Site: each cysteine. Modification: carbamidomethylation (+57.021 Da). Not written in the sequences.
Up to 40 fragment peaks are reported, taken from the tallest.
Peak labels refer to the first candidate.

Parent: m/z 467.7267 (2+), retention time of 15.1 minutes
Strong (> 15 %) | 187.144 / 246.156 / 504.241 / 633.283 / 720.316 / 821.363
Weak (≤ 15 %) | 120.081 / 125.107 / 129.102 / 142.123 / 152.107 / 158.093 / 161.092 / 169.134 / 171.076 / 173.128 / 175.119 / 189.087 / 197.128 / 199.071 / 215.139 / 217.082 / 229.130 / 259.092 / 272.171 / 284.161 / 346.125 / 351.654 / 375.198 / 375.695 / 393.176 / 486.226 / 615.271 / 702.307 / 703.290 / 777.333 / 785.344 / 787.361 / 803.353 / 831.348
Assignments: y(1)-17 = 158.093, TS-28 internal = 161.092, TS-18 internal = 171.076, y(1) = 175.119, a(2) = 187.144, TS internal = 189.087, b(2)-18 = 197.128, SE-18 internal = 199.071, b(2) = 215.139, SE internal = 217.082, y(2)-17 = 229.130, y(2) = 246.156, EE internal = 259.092, b(3)-18 = 284.161, SEE internal = 346.125, y(6)-18^2 = 351.654, y(3) = 375.198, y(4)-18 = 486.226, y(4) = 504.241, y(5)-18 = 615.271, y(5) = 633.283, y(6)-18 = 702.307, y(6)-17 = 703.290, y(6) = 720.316, y(7)-18 = 803.353, y(7) = 821.363
Peptide matches:
#1 LTSEEEAR (confidence 99%)
Monoisotopic mass: 933.4403 Da
Precursor error: -1.6 ppm
Matched intensity: 82%
Cleavages seen: 7 of 7
Protein match: L-lactate dehydrogenase A chain (LDHA, P00338)
Location: 308-315
Taxon: Homo sapiens
Observed mass: 933.439 Da
Termini: one end was not made by the enzyme
Residues the ladder does not order: none

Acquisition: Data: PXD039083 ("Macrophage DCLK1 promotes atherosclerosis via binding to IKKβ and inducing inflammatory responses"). Species of origin: Homo sapiens. Recorded for this sample: strain: HEK293T; material: cell lysate immunoprecipitate; genotype: Flag-DCLK1 overexpression; extract: co-immunoprecipitation. Proteolysis: trypsin. Measured on Q Exactive Plus (HCD).